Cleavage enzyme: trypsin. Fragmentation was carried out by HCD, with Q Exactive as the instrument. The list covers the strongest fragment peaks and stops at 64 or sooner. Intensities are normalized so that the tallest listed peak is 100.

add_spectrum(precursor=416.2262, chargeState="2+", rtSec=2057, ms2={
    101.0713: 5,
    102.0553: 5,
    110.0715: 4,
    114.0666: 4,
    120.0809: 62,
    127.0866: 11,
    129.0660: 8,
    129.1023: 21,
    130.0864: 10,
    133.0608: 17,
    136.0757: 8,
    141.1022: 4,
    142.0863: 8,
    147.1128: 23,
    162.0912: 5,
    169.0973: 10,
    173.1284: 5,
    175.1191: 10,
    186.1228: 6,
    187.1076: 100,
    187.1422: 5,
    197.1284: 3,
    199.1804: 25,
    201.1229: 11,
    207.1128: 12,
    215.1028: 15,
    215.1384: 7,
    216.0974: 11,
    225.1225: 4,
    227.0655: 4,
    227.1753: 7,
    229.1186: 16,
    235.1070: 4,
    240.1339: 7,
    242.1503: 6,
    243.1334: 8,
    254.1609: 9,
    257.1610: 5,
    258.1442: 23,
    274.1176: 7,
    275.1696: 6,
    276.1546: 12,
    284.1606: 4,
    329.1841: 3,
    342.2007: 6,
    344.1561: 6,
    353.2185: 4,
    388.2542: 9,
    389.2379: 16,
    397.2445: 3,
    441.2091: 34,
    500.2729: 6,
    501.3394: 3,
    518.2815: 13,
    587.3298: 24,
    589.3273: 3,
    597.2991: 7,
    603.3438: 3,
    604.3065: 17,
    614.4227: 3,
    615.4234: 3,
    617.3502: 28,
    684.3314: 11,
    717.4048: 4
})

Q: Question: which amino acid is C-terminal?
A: K (lysine).

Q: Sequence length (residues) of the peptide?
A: A total of 7 residues.

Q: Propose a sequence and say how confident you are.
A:
#1 DVVELEK	98%

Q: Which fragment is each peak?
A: 147.1128 (y1), 276.1546 (y2), 389.2379 (y3), 518.2815 (y4), 617.3502 (y5), 215.1028 (b2), 129.1023 (y1-H2O), 130.0864 (y1-NH3), 258.1442 (y2-H2O), 500.2729 (y4-H2O), 187.1076 (a2), 342.2007 (int. VEL), 102.0553 (imm. E)